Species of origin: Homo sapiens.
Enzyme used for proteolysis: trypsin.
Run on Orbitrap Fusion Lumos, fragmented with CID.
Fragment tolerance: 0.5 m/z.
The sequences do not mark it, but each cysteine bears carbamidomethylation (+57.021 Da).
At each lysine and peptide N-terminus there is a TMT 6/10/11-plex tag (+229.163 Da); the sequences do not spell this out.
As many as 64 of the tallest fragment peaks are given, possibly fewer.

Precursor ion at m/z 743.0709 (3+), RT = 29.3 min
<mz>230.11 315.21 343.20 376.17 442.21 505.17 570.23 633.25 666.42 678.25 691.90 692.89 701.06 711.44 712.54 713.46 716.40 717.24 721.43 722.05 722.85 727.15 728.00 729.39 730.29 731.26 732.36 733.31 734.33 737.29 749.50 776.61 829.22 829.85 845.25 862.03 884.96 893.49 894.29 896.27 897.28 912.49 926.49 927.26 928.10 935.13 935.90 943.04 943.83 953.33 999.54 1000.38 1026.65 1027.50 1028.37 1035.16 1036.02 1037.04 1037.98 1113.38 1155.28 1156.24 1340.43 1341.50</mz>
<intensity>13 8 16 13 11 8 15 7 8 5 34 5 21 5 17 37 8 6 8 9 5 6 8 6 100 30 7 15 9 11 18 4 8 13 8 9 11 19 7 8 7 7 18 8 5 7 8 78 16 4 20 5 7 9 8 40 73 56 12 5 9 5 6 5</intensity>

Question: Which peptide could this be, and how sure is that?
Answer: IVQYYGCLRDPQEK
Match probability: 99%
Other contenders: none in contention

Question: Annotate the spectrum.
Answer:
315.21  a1
343.20  b1
376.17  y1
442.21  b2
505.17  y2
570.23  b3
633.25  y3
666.42  y9²⁺
691.90  b9²⁺
716.40  b4-NH3
730.29  y4
731.26  y4+i
733.31  b4
734.33  b4+i
737.29  p-H2O³⁺
749.50  b10²⁺
829.85  y11²⁺
845.25  y5
862.03  b12²⁺
893.49  y12²⁺
896.27  b5
926.49  b13²⁺
943.04  y13²⁺
953.33  b6
1113.38  b7

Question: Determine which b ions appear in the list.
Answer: b1, b2, b3, b4, b5, b6, b7, b9, b10, b12 and b13.

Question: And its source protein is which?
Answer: Mitogen-activated protein kinase kinase kinase 2 (MAP3K2, Q9Y2U5), residues 418 to 431.

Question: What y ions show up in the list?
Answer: y1, y2, y3, y4, y5, y9, y11, y12 and y13.

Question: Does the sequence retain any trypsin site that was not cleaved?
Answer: 1, C-terminal to R9.